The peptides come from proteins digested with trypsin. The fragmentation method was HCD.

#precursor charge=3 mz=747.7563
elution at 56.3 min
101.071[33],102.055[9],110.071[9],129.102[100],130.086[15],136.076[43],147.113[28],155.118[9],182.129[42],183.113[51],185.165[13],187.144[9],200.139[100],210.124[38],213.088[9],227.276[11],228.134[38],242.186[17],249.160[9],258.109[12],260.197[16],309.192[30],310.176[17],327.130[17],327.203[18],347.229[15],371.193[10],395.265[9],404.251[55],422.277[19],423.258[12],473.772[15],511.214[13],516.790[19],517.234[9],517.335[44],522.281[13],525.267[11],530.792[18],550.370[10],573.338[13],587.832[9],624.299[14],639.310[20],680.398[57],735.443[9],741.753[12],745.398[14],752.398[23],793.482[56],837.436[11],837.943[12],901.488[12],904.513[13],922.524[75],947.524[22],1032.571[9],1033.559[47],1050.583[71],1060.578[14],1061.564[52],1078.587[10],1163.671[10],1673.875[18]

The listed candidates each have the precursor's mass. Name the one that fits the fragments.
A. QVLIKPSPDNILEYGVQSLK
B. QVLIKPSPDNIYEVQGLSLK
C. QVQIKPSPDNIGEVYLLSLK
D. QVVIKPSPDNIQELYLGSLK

The answer is D, QVVIKPSPDNIQELYLGSLK. Matches among the b and y ions: 4 for A, 5 for B, 4 for C and 17 for D.

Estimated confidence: very strong, 99%
Identified fragments:
101.071,a1
102.055,Imm-E
129.102,y1-18
130.086,y1-17
136.076,Imm-Y
147.113,y1
200.139,a2
210.124,b2-18
213.088,int PD
228.134,b2
242.186,y2-18
258.109,int QE
260.197,y2
309.192,b3-18
310.176,b3-17
327.130,int PDN
327.203,b3
347.229,y3
371.193,int IQE
404.251,y4
422.277,b4-18
423.258,b4-17
473.772,b9-18^2
511.214,int PSPDN
516.790,y9-18^2
517.335,y5
530.792,b10-18^2
550.370,b5-18
573.338,y10-18^2
587.832,b11-17^2
624.299,int PSPDNI
680.398,y6
735.443,b7-17
741.753,precursor-18^3
745.398,y13^2
793.482,y7
837.436,y15^2
837.943,y15^2 M+1
901.488,y16^2
904.513,y8-18
922.524,y8
947.524,b9-17
1032.571,y9-18
1033.559,y9-17
1050.583,y9
1060.578,b10-18
1061.564,b10-17
1078.587,b10
1163.671,y10
1673.875,y15